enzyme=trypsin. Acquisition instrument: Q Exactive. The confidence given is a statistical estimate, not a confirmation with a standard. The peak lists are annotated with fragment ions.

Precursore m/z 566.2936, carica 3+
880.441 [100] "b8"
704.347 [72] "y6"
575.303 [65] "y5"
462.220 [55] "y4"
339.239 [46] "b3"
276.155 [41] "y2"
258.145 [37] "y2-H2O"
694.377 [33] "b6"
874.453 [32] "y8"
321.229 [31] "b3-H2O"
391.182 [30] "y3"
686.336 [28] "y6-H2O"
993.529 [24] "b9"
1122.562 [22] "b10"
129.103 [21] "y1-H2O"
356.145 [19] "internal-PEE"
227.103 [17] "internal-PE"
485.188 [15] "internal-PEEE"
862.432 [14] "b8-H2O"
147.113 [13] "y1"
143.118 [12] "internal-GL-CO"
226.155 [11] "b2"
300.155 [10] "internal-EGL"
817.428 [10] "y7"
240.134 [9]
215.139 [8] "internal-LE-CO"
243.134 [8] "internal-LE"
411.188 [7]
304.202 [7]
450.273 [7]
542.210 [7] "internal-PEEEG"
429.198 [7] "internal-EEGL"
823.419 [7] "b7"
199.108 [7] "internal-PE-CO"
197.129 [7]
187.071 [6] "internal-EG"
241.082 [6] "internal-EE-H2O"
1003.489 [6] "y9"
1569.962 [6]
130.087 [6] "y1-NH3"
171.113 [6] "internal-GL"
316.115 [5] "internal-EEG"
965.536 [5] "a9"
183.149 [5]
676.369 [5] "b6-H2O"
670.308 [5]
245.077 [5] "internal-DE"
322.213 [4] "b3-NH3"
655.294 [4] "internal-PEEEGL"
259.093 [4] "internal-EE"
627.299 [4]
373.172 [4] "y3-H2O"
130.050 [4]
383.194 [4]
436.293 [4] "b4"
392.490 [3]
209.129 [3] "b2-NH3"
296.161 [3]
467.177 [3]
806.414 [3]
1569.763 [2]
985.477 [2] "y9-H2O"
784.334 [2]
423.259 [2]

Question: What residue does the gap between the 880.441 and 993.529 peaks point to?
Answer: The observed gap, 113.088, agrees with the residue mass of leucine or isoleucine (L/I), 113.084.

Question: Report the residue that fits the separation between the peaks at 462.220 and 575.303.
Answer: Subtraction gives 113.083, which matches the residue mass of leucine or isoleucine (L/I) (113.084).

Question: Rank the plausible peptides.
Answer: KPIPEEEGLELADEK
Assignment confidence: 99%